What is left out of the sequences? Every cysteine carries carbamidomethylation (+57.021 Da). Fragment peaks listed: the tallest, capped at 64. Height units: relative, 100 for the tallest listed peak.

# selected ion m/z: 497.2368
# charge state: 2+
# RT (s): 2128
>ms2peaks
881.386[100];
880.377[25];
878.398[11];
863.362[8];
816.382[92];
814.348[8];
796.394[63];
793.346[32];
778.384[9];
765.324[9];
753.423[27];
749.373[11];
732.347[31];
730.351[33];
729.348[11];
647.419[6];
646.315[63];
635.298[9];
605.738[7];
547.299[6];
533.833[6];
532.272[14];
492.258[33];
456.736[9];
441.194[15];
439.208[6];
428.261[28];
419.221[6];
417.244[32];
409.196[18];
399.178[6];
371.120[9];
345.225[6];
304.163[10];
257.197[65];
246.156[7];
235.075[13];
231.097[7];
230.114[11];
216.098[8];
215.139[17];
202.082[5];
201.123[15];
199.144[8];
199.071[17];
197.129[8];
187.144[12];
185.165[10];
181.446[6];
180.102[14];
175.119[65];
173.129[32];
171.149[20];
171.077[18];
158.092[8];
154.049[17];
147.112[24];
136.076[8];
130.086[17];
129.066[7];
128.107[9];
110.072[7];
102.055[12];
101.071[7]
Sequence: ISM(ox)NDLER, almost certain
Modified residues: oxidation on M3; Chemical formula: C39H68N12O16S; Calculated monoisotopic mass: 992.4597 Da; Precursor error: -0.7 ppm; Share of listed intensity explained: 34%; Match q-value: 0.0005; Order not shown by the fragments: none
Peak annotations: 816.382 is y7-CH4SO, 175.119 is y1, 646.315 is y5, 417.244 is y3, 793.346 is y6, 173.129 is a2, 880.377 is y7, 201.123 is b2, 532.272 is y4, 102.055 is imm E, 729.348 is y6-CH4SO, 304.163 is y2, 863.362 is y7-NH3, 158.092 is y1-NH3

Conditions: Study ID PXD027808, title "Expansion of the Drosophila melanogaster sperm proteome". The sample comes from Drosophila melanogaster. enzyme=trypsin. Instrument for these spectra: Q Exactive.